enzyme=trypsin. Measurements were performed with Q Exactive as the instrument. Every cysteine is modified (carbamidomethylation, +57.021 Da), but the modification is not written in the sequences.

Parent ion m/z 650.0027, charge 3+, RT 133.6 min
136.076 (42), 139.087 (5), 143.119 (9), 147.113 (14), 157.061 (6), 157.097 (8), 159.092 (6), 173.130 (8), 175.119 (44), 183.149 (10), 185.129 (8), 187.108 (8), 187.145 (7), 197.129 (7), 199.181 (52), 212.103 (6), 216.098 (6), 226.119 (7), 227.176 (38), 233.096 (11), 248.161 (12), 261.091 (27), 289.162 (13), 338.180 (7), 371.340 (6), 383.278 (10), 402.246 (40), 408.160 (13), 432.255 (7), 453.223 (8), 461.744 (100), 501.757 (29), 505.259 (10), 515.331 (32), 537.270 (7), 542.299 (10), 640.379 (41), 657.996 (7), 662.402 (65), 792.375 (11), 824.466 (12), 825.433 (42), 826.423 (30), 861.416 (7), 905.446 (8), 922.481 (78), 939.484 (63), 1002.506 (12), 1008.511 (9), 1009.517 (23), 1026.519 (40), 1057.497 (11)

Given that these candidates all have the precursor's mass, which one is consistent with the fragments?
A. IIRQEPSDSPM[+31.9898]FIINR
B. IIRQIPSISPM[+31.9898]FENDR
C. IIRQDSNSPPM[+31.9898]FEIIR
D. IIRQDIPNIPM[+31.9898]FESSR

A. Ion matches (b and y): 17 for A, 4 for B, 4 for C and 4 for D.

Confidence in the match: good, 90%
Interpreted peaks:
y1: 175.119
y2: 289.162
y3: 402.246
y4: 515.331
y5: 662.402
y6: 825.433
y7: 922.481
y7 2+: 461.744
y8: 1009.517
y8 2+: 505.259
y14 2+: 861.416
b2: 227.176
b3: 383.278
b5: 640.379
b7: 824.466
b8: 939.484
b9: 1026.519
y7-NH3: 905.446
b9-H2O: 1008.511
a2: 199.181
internal-PM[+31.9898]-CO: 233.096
internal-PM[+31.9898]: 261.091
internal-PM[+31.9898]F: 408.160